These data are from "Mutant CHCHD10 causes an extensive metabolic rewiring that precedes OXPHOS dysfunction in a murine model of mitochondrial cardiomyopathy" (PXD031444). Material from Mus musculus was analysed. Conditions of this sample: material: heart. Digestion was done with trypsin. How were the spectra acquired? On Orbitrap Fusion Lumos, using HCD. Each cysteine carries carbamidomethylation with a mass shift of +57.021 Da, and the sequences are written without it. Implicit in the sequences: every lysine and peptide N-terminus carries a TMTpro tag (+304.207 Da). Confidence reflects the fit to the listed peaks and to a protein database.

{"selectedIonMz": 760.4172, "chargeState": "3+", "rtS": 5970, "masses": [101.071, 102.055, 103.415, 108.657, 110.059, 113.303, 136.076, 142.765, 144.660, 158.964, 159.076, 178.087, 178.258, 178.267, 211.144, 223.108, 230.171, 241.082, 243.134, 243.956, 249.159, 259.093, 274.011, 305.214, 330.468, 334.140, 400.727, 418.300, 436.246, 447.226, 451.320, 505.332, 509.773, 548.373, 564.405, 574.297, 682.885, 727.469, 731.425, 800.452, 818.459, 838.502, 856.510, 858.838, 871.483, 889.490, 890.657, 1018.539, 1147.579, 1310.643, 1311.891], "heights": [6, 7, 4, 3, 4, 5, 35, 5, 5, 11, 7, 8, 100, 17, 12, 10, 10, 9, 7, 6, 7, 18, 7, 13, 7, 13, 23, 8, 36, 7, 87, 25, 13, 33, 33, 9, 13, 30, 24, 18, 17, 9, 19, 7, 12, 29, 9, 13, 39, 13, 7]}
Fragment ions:
y1: 451.320
y2: 564.405
y3: 727.469
y4: 856.510
b1: 418.300
b2: 505.332
b4: 731.425
b5: 818.459
b6: 889.490
b7: 1018.539
b8: 1147.579
b9: 1310.643
y4-18: 838.502
b5-18: 800.452
b6-18: 871.483
internal SA: 159.076
internal EE-18: 241.082
internal IE: 243.134
internal EE: 259.093
imm. E: 102.055
imm. Y: 136.076
tag ion: 305.214
Interpretation: LSPESAEEYIEYLK, 0.99
Mass error: +3.0 ppm
Bonds covered: 12 of 13
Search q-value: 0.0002
Protein: Pre-mRNA-splicing factor SYF1 (Xab2, Q9DCD2)
Protein positions: 175-188
Taxon: Mus musculus
Residues whose order the peaks leave open: P3-E4